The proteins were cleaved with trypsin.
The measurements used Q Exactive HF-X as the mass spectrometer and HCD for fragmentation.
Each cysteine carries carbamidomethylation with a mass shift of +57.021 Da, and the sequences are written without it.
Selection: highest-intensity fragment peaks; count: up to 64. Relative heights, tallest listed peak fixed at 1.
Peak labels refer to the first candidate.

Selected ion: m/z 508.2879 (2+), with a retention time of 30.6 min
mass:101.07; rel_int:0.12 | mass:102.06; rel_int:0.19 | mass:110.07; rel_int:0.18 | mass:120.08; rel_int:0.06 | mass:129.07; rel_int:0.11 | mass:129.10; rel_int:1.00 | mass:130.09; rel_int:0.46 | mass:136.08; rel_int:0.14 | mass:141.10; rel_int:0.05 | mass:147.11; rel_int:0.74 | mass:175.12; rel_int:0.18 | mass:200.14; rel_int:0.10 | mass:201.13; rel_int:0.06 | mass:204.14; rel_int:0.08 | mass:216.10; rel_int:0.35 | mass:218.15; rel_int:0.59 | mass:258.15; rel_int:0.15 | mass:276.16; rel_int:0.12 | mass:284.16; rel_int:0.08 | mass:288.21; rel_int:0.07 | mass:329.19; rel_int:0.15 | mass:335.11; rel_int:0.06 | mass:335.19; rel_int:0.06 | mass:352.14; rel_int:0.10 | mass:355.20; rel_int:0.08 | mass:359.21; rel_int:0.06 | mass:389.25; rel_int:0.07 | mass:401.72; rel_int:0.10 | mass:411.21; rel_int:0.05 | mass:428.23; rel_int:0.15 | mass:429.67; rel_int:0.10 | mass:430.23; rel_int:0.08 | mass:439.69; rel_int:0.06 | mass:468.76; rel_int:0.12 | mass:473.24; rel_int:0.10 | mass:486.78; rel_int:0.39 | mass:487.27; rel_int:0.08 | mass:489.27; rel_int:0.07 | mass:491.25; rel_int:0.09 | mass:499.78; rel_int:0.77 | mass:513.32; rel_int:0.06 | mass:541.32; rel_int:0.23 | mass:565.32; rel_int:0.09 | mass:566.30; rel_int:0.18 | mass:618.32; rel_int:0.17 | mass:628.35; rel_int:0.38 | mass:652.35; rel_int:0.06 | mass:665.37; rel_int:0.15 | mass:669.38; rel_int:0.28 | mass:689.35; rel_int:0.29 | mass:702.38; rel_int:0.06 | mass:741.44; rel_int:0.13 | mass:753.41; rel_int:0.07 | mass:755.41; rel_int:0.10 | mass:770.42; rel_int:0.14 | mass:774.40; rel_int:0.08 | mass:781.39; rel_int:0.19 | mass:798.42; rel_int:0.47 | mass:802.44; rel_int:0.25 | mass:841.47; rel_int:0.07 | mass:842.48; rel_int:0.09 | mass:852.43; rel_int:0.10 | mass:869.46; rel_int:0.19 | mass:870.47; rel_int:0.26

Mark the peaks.
147.11 -> y1; 218.15 -> y2; 669.38 -> b6; 335.19 -> b6^2; 798.42 -> b7; 869.46 -> b8; 129.10 -> y1-H2O; 130.09 -> y1-NH3; 200.14 -> y2-H2O; 201.13 -> y2-NH3; 329.19 -> y3-H2O; 870.47 -> y8-NH3; 652.35 -> b6-NH3; 781.39 -> b7-NH3; 852.43 -> b8-NH3; 101.07 -> a1; 770.42 -> a7; 841.47 -> a8; 499.78 -> p-NH3^2; 428.23 -> internal-GVRD; 102.06 -> E immonium

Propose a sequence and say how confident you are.
QIGVRDEAK, very strong

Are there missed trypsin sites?
1 in total, after R5.

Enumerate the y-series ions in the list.
y1 and y2.

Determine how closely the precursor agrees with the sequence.
The error is +15.2 ppm relative to the theoretical m/z of 508.2802.